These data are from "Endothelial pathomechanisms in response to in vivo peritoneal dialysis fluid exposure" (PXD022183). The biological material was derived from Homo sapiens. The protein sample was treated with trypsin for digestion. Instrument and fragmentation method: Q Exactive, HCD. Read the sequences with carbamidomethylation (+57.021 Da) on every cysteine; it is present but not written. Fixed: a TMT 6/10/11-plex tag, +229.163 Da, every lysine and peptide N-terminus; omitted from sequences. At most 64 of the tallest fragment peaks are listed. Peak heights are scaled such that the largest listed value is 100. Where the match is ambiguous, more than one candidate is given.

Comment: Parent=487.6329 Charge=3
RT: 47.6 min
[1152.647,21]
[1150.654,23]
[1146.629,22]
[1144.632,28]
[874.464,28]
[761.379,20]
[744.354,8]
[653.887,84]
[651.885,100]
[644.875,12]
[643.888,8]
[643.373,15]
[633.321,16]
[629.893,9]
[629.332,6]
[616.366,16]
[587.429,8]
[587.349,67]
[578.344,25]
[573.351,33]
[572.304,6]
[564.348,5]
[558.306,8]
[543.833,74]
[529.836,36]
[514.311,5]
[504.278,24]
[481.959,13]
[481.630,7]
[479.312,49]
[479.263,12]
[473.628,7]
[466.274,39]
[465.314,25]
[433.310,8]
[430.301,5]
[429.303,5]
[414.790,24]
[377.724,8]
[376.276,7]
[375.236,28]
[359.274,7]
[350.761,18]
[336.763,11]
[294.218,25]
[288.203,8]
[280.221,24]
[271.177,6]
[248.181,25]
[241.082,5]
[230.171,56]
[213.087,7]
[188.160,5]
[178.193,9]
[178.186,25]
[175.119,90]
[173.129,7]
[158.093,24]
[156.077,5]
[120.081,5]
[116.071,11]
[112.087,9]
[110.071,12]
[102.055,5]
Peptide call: KIQEESLR (very high)
PTMs: only the fixed ones
Molecular formula: C58[13C]8H115N15[15N]2O19
Theoretical neutral mass: 1459.8764 Da
Explained intensity: 48%
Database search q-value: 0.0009
Measured neutral mass: 1459.877 Da
Fragment assignments: 175.119 (y1), 543.833 (b5^2), 587.349 (b6^2), 230.171 (whole tag), 479.312 (b4^2), 375.236 (y3), 874.464 (y7), 294.218 (b1^2), 578.344 (b6-H2O^2), 414.790 (b3^2), 158.093 (y1-NH3), 504.278 (y4), 761.379 (y6), 350.761 (b2^2), 633.321 (y5), 481.959 (parent-NH3^3), 112.087 (Imm-R-NH3), 643.888 (b7^2), 288.203 (y2), 587.429 (b1), 744.354 (y6-NH3), 481.630 (parent-H2O^3), 271.177 (y2-NH3), 102.055 (Imm-E)